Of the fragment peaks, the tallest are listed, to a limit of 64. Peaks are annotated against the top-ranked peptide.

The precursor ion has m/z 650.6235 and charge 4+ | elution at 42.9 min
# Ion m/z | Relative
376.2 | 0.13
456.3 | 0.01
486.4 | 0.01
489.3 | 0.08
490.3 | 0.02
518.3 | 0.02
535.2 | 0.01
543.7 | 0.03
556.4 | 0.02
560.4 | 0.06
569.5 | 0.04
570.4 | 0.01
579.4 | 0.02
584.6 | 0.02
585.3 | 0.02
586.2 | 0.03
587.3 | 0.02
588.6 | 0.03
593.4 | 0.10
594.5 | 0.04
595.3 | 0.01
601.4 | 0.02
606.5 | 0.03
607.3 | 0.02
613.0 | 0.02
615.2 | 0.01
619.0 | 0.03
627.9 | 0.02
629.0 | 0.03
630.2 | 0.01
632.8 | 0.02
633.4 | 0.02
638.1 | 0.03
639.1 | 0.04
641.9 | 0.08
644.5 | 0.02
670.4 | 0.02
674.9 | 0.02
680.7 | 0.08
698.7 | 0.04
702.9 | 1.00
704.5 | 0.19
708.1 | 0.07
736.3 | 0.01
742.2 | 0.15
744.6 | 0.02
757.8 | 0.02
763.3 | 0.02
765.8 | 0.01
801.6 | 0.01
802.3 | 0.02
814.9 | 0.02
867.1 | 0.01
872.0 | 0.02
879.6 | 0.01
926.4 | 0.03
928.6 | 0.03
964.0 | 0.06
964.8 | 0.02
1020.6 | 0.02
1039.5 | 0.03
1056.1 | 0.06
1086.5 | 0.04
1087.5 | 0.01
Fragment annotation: 376.2 (y1 +K(+229.16)) | 489.3 (y2 +I) | 560.4 (y3 +A) | 708.1 (y11++) | 569.5 (b3 +(+229.16)-III) | 1086.5 (b8) | 593.4 (b9++ +V) | 872.0 (b14++) | 964.0 (b16++ +LA) | 1020.6 (b17++ +L) | 1056.1 (b18++ +A) | 490.3 (y2 iso1) | 570.4 (b3 iso1) | 1087.5 (b8 iso1)
Putative peptide: (+229.16)-IIITGDEDVDQDQALALAIK(+229.16)
ID confidence: high
Modified residues: a TMT 6/10/11-plex tag on the N-terminus and a TMT 6/10/11-plex tag on K20 | Molecular formula: C109[13C]8H197N25[15N]2O38 | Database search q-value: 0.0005 | Protein's organism: Homo sapiens | Measured neutral mass: 2598.465 Da

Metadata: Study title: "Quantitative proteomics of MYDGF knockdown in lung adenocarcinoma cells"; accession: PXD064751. This sample is of Homo sapiens origin. The protein sample was treated with trypsin for digestion. Recorded with CID fragmentation (instrument: Orbitrap Fusion Lumos). Fragment m/z values are accurate only to about 0.5.